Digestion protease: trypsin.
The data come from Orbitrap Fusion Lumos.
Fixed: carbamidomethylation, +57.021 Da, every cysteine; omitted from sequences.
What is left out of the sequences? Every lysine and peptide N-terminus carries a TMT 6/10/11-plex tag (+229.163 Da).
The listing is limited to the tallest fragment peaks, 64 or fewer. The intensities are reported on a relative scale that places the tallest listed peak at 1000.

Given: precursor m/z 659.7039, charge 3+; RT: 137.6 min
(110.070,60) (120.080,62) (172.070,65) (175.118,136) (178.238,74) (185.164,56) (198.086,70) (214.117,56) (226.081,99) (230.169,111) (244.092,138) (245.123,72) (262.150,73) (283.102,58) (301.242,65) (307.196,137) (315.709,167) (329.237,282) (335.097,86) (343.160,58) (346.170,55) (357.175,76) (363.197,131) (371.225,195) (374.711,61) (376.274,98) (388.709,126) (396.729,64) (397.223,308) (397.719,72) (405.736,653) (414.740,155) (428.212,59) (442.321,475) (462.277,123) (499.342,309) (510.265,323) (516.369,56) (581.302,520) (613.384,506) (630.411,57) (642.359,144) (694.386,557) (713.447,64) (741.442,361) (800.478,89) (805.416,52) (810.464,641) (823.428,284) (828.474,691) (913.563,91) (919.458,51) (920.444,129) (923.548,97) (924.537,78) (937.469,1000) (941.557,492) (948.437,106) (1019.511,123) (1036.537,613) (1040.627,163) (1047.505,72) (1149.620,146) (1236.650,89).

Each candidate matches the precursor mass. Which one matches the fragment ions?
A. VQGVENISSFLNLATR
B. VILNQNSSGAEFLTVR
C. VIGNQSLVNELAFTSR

Choice C, VIGNQSLVNELAFTSR. The counts of b and y ions that match are 3 for A, 3 for B and 19 for C.

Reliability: near certain
Assigned peaks:
m/z 120.080: imm F
m/z 172.070: int(GN)
m/z 175.118: y1+
m/z 214.117: int(VN)
m/z 226.081: int(NE-H2O)
m/z 230.169: tag ion
m/z 244.092: int(NE)
m/z 245.123: y2-NH3+
m/z 262.150: y2+
m/z 301.242: a1+
m/z 329.237: b1+
m/z 343.160: int(VNE)
m/z 346.170: y3-NH3+
m/z 357.175: int(NEL)
m/z 363.197: y3+
m/z 428.212: int(NELA)
m/z 442.321: b2+
m/z 499.342: b3+
m/z 510.265: y4+
m/z 581.302: y5+
m/z 613.384: b4+
m/z 694.386: y6+
m/z 713.447: a5+
m/z 741.442: b5+
m/z 800.478: a6+
m/z 805.416: y7-H2O+
m/z 810.464: b6-H2O+
m/z 823.428: y7+
m/z 828.474: b6+
m/z 913.563: a7+
m/z 919.458: y8-H2O+
m/z 920.444: y8-NH3+
m/z 923.548: b7-H2O+
m/z 924.537: b7-NH3+
m/z 937.469: y8+
m/z 941.557: b7+
m/z 1019.511: y9-NH3+
m/z 1036.537: y9+
m/z 1040.627: b8+
m/z 1149.620: y10+
m/z 1236.650: y11+